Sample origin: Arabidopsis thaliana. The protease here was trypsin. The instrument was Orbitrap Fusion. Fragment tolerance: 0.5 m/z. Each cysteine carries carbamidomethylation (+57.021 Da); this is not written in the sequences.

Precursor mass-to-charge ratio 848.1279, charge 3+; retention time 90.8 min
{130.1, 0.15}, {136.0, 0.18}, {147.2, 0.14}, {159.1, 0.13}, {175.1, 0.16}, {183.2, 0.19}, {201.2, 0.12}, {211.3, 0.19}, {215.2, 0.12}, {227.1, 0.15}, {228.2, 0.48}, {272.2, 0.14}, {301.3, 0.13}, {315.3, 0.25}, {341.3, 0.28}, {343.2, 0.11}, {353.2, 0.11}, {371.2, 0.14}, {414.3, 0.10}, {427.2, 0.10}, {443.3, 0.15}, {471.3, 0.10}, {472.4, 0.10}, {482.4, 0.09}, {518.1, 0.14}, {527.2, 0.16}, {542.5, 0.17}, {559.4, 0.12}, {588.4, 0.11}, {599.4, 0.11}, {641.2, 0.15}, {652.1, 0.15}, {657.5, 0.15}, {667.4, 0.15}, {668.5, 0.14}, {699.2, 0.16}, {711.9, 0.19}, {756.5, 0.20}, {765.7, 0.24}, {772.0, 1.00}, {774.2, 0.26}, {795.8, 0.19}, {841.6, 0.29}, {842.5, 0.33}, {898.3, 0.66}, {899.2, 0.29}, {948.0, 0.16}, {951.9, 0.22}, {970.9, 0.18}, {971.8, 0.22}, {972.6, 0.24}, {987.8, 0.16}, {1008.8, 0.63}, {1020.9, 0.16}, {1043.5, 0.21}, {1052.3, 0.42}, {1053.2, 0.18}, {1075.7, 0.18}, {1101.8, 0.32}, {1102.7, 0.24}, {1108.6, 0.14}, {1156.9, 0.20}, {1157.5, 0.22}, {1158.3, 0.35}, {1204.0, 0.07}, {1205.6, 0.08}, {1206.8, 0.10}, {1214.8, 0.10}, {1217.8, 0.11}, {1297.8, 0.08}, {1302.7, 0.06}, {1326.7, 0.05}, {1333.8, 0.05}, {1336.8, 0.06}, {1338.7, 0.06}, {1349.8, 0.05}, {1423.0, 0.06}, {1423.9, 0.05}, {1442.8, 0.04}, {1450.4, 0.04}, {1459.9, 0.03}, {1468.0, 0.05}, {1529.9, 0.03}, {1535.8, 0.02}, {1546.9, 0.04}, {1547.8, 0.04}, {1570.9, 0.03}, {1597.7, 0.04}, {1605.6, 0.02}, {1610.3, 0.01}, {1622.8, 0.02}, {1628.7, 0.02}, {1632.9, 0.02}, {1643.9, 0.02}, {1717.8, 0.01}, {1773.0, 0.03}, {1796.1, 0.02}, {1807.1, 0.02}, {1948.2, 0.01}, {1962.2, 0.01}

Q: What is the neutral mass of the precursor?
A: Evaluating 3 × (m/z − 1.00728) gives 2541.362 Da.

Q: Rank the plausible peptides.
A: INLWNLEISNQSFNIVDVKPAK
Confidence in the match: 99%
Not ruled out: none close

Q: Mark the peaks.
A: 147.2 [y1 +K]; 315.3 [y3 +PA]; 443.3 [y4 +K]; 542.5 [y5 +V]; 657.5 [y6 +D]; 756.5 [y7 +V]; 1217.8 [y11]; 1459.9 [y13 +NQ]; 1546.9 [y14 +S]; 774.2 [y14++]; 951.9 [y17++ +LEI]; 1008.8 [y18++ +N]; 1101.8 [y19++ +W]; 1158.3 [y20++ +L]; 228.2 [b2 +IN]; 341.3 [b3 +L]; 527.2 [b4 +W]; 641.2 [b5 +N]; 130.1 [y1-NH3]; 201.2 [y2-NH3]; 1442.8 [y13-NH3]; 1529.9 [y14-NH3]; 842.5 [precursor-H2O+++]; 159.1 [immonium W]; 1547.8 [y14 isotope]